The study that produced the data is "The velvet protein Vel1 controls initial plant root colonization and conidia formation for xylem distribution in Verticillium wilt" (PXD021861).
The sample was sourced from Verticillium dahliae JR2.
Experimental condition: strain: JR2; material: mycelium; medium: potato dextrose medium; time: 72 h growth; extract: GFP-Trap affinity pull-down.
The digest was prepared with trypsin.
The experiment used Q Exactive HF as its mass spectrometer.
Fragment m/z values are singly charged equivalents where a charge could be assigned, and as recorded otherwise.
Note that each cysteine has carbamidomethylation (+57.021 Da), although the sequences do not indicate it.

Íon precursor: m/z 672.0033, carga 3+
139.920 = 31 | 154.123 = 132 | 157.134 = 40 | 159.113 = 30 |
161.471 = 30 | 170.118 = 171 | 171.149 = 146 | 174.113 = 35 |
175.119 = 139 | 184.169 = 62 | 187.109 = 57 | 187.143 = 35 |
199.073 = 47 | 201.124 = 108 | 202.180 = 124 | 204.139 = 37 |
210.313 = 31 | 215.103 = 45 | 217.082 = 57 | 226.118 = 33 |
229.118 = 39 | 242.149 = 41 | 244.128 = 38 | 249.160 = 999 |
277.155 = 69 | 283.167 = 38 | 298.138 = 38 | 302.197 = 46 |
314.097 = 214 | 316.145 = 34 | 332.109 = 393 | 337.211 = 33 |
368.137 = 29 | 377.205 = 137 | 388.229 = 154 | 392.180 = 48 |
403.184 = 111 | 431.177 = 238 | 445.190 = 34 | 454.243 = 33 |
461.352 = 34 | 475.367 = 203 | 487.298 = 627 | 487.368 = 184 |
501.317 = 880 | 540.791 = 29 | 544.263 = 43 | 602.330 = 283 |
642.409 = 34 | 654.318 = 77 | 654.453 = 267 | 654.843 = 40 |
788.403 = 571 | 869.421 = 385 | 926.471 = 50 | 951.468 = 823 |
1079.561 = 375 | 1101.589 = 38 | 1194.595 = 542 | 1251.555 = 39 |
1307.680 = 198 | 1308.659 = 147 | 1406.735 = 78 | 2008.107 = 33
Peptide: YIDTDVLDKYWDVGGVR (very strong, 99%)
Mods: none
Calculated mass: 2012.9844 Da
Mass error: +1.8 ppm
Residues whose order the peaks leave open: Y1-I2, T4-D5, G14-V16
Peak annotations: 175.119 = y1 +R, 388.229 = y4 +GGV, 487.298 = y5 +V, 602.330 = y6 +D, 788.403 = y7 +W, 951.468 = y8 +Y, 1079.561 = y9 +K, 1194.595 = y10 +D, 1307.680 = y11 +L, 1406.735 = y12 +V, 869.421 = y15(2+) +DTD, 277.155 = b2 +YI, 392.180 = b3 +D, 249.160 = a2, 187.109 = internal DV-28, 199.073 = internal DT-18, 201.124 = internal ID-28, 215.103 = internal DV, 217.082 = internal DT, 229.118 = internal ID, 244.128 = internal DK, 314.097 = internal DTD-18, 332.109 = internal DTD, 431.177 = internal DTDV, 445.190 = internal IDTD